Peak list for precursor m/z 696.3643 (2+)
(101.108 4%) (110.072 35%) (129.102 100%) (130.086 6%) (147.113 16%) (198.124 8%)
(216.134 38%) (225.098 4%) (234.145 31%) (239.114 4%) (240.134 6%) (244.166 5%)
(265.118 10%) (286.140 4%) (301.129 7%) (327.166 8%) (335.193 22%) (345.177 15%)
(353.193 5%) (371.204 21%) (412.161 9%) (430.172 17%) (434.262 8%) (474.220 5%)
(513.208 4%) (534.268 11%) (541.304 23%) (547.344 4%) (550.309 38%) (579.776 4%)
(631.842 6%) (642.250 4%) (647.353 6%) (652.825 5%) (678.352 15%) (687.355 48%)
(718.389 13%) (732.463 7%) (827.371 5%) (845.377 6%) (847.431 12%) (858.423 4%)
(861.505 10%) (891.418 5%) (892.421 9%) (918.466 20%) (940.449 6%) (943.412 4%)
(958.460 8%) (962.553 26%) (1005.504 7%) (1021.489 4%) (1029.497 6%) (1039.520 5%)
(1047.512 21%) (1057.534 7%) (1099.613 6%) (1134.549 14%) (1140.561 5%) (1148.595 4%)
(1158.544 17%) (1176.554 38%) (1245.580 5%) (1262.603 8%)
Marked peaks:
147.11  y1 +K
234.15  y2 +S
335.19  y3 +T
434.26  y4 +V
547.34  y5 +L
732.46  y6 +K(cam)
861.51  y7 +E
962.55  y8 +T
1099.61  y9 +H
550.31  y9^2+
631.84  y10^2+ +Y
430.17  b3 +EYH
845.38  b6 +TEK(cam)
958.46  b7 +L
1057.53  b8 +V
129.10  y1-H2O
130.09  y1-NH3
216.13  y2-H2O
541.30  y9-H2O^2+
412.16  b3-H2O
513.21  b4-H2O
642.25  b5-H2O
827.37  b6-H2O
940.45  b7-H2O
1039.52  b8-H2O
1140.56  b9-H2O
265.12  a2
687.36  prec-H2O^2+
239.11  internal HT
301.13  internal YH
101.11  imm. K
110.07  imm. H
Shortlist:
* EYHTEK(cam)LVTSK	90%
Modifications: carbamidomethylation on K6; Precursor error: +3.4 ppm; Intensity explained: 62%; Bonds covered: 10 of 10

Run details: The study's record names Homo sapiens and Mycobacterium tuberculosis H37Rv. Recorded for this sample: material: exhaled breath condensate; extract: total protein, trypsin digest. The digesting enzyme was trypsin. Mass spectrometer: Q Exactive HF-X.